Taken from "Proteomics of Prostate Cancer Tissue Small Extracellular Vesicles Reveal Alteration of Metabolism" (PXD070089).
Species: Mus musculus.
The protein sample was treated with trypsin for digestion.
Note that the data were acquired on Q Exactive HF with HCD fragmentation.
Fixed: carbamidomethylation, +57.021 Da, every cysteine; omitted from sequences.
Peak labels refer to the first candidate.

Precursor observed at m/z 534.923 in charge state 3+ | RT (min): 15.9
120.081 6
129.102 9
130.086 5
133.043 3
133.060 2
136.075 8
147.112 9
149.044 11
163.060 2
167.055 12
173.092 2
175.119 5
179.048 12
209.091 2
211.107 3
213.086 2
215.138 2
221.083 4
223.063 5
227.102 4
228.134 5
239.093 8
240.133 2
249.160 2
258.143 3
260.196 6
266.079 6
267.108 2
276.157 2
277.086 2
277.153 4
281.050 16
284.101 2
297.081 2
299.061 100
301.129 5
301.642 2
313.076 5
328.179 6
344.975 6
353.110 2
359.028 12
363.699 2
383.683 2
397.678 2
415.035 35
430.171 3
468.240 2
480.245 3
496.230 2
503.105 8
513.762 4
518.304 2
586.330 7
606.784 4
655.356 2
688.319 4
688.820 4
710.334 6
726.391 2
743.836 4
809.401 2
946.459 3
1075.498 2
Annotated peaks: imm(F) = 120.081, y1-H2O = 129.102, y1-NH3 = 130.086, imm(Y) = 136.075, y1 = 147.112, b2-NH3 = 211.107, b2 = 228.134, y2-H2O = 258.143, y2 = 276.157, b6^2 = 397.678, y4 = 480.245, y10^2 = 606.784, y11^2 = 688.319, y11^2 isotope = 688.820, y6 = 710.334, y12-NH3^2 = 743.836, y7 = 809.401, y8 = 946.459, y9 = 1075.498
Candidate: VQYHEHVTEGFEK
Match confidence: 99%
Matched intensity: 20%
Bonds covered: 9 of 12
Observed mass: 1601.747 Da